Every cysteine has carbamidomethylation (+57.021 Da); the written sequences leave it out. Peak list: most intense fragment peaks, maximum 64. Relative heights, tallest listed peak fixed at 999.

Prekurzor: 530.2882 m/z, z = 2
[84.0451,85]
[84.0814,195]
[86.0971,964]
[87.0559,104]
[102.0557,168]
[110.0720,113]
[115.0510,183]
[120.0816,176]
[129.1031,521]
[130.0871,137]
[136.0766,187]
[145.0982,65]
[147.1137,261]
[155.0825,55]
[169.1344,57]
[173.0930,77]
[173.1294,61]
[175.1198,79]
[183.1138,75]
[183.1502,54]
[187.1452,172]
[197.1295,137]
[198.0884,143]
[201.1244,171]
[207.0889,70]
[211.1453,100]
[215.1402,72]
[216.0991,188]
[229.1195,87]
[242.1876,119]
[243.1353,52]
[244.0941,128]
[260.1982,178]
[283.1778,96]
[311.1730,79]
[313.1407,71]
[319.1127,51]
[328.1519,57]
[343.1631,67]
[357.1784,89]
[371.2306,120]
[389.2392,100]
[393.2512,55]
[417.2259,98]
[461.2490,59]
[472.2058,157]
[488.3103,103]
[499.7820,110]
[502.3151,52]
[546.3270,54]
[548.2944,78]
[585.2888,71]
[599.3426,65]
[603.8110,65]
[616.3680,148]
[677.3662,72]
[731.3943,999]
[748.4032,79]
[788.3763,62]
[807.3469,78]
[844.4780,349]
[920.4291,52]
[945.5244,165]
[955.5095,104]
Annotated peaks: 147.1137 [y1 +K] | 260.1982 [y2 +I] | 389.2392 [y3 +E] | 616.3680 [y5 +NL] | 731.3943 [y6 +N[Deamidated]] | 844.4780 [y7 +I] | 945.5244 [y8 +T] | 216.0991 [b2 +NT] | 129.1031 [y1-18] | 130.0871 [y1-17] | 242.1876 [y2-18] | 371.2306 [y3-18] | 599.3426 [y5-17] | 198.0884 [b2-18] | 311.1730 [b3-18] | 87.0559 [a1] | 187.1452 [int. TI-28] | 197.1295 [int. TI-18] | 201.1244 [int. IN[Deamidated]-28] | 215.1402 [int. TI] | 229.1195 [int. IN[Deamidated]] | 243.1353 [int. LE] | 343.1631 [int. IN[Deamidated]N] | 357.1784 [int. NLE] | 472.2058 [int. N[Deamidated]NLE] | 84.0451 [imm. E-18] | 84.0814 [imm. K-17] | 86.0971 [imm. L/I] | 102.0557 [imm. E]
Peptide call: NTIN[Deamidated]NLEIK
Probability correct: 0.95
Modifications: deamidation on N4
Formula: C45H78N12O17
Calculated monoisotopic mass: 1058.5608 Da
Precursor mass error: +1.0 ppm
Share of listed intensity explained: 67%
Cleavages seen: 7 of 8
Residues whose order the peaks leave open: N5-L6

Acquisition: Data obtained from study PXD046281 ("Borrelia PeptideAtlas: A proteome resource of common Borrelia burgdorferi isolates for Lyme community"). Derived from Borreliella burgdorferi. Sample conditions: run type: fraction series; strain: B31-5A4; extract: total proteome, high pH reversed-phase fractionation; fraction: fraction 8.